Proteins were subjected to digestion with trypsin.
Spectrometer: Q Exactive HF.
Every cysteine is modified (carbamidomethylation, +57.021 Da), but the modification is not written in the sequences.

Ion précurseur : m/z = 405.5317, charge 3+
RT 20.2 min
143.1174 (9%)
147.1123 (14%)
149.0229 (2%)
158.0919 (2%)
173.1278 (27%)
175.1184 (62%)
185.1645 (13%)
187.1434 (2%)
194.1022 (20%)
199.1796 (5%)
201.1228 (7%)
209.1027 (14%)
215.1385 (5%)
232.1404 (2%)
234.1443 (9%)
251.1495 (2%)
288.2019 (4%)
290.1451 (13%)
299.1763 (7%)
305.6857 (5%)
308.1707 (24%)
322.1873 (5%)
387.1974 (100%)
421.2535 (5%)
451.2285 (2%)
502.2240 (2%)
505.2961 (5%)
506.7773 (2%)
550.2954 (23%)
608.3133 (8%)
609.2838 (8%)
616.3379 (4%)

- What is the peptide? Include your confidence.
  VAHIEYDPN(+0.98)R
Match confidence: 0.99
Could also be: nothing close

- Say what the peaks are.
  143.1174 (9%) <a2>
147.1123 (14%) <?>
149.0229 (2%) <?>
158.0919 (2%) <y1-NH3>
173.1278 (27%) <?>
175.1184 (62%) <y1>
185.1645 (13%) <?>
187.1434 (2%) <?>
194.1022 (20%) <y3^2>
199.1796 (5%) <?>
201.1228 (7%) <?>
209.1027 (14%) <int AH>
215.1385 (5%) <?>
232.1404 (2%) <?>
234.1443 (9%) <?>
251.1495 (2%) <int HI>
288.2019 (4%) <?>
290.1451 (13%) <y2>
299.1763 (7%) <?>
305.6857 (5%) <?>
308.1707 (24%) <b3>
322.1873 (5%) <int AHI>
387.1974 (100%) <y3>
421.2535 (5%) <b4>
451.2285 (2%) <int AHIE>
502.2240 (2%) <y4>
505.2961 (5%) <?>
506.7773 (2%) <?>
550.2954 (23%) <b5>
608.3133 (8%) <?>
609.2838 (8%) <?>
616.3379 (4%) <?>

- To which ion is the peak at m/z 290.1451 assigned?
  The annotation at m/z 290.1451 is y2, which stands for the last 2 residues (NR), charge 1+.